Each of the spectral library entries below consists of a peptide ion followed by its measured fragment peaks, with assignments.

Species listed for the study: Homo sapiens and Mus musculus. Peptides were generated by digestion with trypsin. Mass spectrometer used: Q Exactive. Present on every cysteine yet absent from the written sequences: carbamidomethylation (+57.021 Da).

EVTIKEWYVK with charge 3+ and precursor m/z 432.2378
183.112:100
500.282:87
129.102:83 [y_1-H2O]
159.091:75 [immonium W]
187.144:73
250.644:52
147.112:45 [y_1]
175.118:43
210.025:36
403.230:36
201.123:34 [a_2]
852.459:28 [y_6]
136.075:27 [immonium Y]
130.086:25 [y_1-NH3]
187.088:25
426.734:24 [y_6 2+]
724.364:24 [y_5]
110.071:17
246.180:17 [y_2]
609.296:16
178.053:16
104.053:15
141.102:15
130.065:13
183.148:13
734.377:13
409.246:13 [y_3]
418.219:13 [y_6-NH3 2+]
120.081:13
483.269:13 [y_7 2+]
290.144:13
102.055:12 [a_1]
533.799:12 [y_8 2+]
595.333:12
211.106:12 [b_2-H2O]
748.365:11
603.334:11
706.352:11 [y_5-H2O]
562.290:10
138.091:10
132.080:9
453.208:9
204.134:8
215.138:8
170.060:7
379.234:7
384.192:7
561.287:7
101.071:7
352.159:7
235.143:7
235.093:7
312.154:7 [b_3-H2O]
207.112:6
143.117:6
333.174:6
244.107:6
350.147:6
607.288:5 [int(KEWY)]
210.949:5
510.228:5
479.190:5 [int(EWY)]
229.117:5 [b_2]
273.119:5
Est. probability: 99%

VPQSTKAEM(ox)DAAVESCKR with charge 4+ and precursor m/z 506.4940
481.977:100 [y_17 4+ 13C]
481.726:88 [y_17 4+]
679.317:86 [y_5]
129.102:78
550.275:71 [y_4]
226.118:56
778.388:44 [y_6]
115.087:38
102.055:36 [immonium E]
477.472:36
477.720:33
465.978:32
169.133:30 [a_2]
175.118:29 [y_1]
466.226:28
262.055:28
275.641:27 [y_4 2+]
465.729:26
474.269:25
849.418:24 [y_7]
567.262:24
566.935:23 [y_15 3+]
147.112:22
582.603:22
786.377:22
130.086:21
603.945:21
560.277:21
463.241:20 [y_3]
421.000:16
331.157:14 [y_5-H2O 2+]
662.305:12 [y_5-NH3]
408.196:12
559.759:12
159.076:12
538.238:12
340.159:12 [y_5 2+]
184.071:11
302.057:11
681.314:11
389.696:11 [y_6 2+]
461.718:10
101.071:10 [immonium Q]
577.268:10
414.194:9 [int(PQST)]
621.297:9
110.071:9
252.107:9
623.291:9 [b_12 2+]
393.693:9
136.076:9
413.710:9
573.757:8
642.310:8
591.769:8 [y_10 2+]
197.129:8 [b_2]
661.309:8 [y_5-H2O]
545.593:8
116.070:8
850.404:8
583.282:8
198.124:7
212.065:7
133.043:6 [immonium C(cam)]
Est. probability: 99%

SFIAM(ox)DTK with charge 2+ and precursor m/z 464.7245
207.112:100 [a_2]
129.102:30 [y_1-H2O]
581.258:28 [y_5]
235.107:25 [b_2]
694.339:25 [y_6]
120.081:23 [immonium F]
630.345:22 [y_6-CH4SO]
136.075:20
517.258:15 [y_5-CH4SO]
175.119:14
110.071:14
248.160:14 [y_2]
147.112:9 [y_1]
510.223:7 [y_4]
490.238:7
361.022:6
210.025:6
130.086:6 [y_1-NH3]
363.186:5 [y_3]
251.149:5
601.270:5
101.071:5
446.221:5 [y_4-CH4SO]
162.091:5
618.297:4
197.128:4
157.133:4 [int(IA-CO)]
781.354:4
185.129:4 [int(IA)]
334.106:3 [int(AM(ox)D)]
103.021:3
171.149:3
216.134:3
116.070:2
304.161:2
185.164:2
143.117:2
102.055:2
171.112:2
263.068:2 [int(M(ox)D)]
233.164:2
213.159:2
195.087:2
201.123:2
717.335:2
491.234:2
181.097:2
588.288:2
147.047:2
362.019:2
215.138:2
613.326:2
348.190:2 [b_3]
723.358:2
742.403:2
700.357:1
200.139:1
158.092:1
225.121:1
270.144:1
155.081:1
130.065:1
677.343:1
193.097:1
Est. probability: 99%